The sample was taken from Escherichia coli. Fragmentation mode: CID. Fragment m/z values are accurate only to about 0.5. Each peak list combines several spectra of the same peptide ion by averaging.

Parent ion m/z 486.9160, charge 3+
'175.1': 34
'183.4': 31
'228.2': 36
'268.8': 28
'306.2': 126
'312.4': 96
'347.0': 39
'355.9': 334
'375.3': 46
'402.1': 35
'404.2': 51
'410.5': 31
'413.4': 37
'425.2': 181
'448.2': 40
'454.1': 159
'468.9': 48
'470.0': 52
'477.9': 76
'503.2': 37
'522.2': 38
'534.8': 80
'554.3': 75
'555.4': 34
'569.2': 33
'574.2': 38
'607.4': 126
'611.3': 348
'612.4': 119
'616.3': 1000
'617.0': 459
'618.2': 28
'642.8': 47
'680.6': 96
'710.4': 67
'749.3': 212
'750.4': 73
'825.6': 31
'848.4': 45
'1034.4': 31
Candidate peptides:
1. VKYNEDVGELHR [confident]
Modified residues: none; Formula: C63H99N19O21; Cleavages seen: 11 of 11; Taxon: Escherichia coli
Ions assigned: y1 (175.1), b2 (228.2), y5²⁺ (306.2), y6²⁺ (355.9), b6²⁺ (375.3), y7-H2O²⁺ (404.2), y7²⁺ (413.4), y3 (425.2), y11³⁺ (454.1), y8²⁺ (477.9), y9²⁺ (534.8), y4 (554.3), y4 M+1 (555.4), b10²⁺ (574.2), y10-H2O²⁺ (607.4), y5 (611.3), y5 M+1 (612.4), y10²⁺ (616.3), b11²⁺ (642.8), y11²⁺ (680.6), y6 (710.4), b6 (749.3), b6 M+1 (750.4), b7 (848.4), b9 (1034.4)